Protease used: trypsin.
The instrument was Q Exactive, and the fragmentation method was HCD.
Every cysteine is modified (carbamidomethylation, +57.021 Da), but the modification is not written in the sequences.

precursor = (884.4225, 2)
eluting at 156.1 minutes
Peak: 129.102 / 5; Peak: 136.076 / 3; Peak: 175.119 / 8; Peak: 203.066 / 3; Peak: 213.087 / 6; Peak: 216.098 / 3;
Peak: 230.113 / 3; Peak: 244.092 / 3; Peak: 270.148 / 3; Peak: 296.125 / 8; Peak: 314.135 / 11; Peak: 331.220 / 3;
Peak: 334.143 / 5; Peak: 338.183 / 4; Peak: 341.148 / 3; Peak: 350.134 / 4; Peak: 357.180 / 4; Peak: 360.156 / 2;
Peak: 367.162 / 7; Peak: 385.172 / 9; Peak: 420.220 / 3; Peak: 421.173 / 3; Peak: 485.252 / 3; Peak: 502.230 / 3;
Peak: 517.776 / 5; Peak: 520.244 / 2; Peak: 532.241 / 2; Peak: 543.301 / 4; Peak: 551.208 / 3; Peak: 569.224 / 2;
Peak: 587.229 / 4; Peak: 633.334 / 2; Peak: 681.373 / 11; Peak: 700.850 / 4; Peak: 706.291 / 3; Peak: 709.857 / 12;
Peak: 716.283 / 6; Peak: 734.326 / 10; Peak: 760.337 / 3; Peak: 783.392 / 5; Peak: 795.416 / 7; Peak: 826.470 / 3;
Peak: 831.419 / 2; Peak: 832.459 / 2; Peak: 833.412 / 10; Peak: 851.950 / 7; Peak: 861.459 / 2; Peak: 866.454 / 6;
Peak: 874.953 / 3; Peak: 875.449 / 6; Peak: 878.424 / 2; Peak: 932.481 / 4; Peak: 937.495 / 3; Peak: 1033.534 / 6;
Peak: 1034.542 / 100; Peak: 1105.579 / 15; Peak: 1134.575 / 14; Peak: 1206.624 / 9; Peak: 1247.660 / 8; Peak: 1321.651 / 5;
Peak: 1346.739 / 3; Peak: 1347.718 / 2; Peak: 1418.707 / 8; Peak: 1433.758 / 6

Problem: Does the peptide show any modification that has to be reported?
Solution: The answer is no.

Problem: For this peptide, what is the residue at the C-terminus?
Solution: R = arginine.

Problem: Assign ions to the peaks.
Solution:
ion	m/z
Y immonium	136.076
y1+	175.119
b2+	203.066
internal-PD	213.087
internal-TAP	270.148
internal-PDT-H2O	296.125
internal-PDT	314.135
y2+	338.183
b3+	350.134
internal-DFP	360.156
internal-PDTA	385.172
y3+	485.252
y9++	517.776
y5+	681.373
y13-H2O++	700.850
y13++	709.857
b7-H2O+	716.283
y14++	783.392
y6+	795.416
y7+	866.454
y8+	937.495
y9+	1034.542
y10+	1105.579
y11+	1206.624
y12+	1321.651
y13+	1418.707

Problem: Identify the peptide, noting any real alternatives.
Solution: SDFPDTAPAANPVFYR
Est. probability: 0.99

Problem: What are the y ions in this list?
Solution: y1, y2, y3, y5, y6, y7, y8, y9, y10, y11, y12, y13 and y14.

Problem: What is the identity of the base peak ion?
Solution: m/z 1034.542 is due to y9+, that is, the last 9 residues (PAANPVFYR), charge 1+.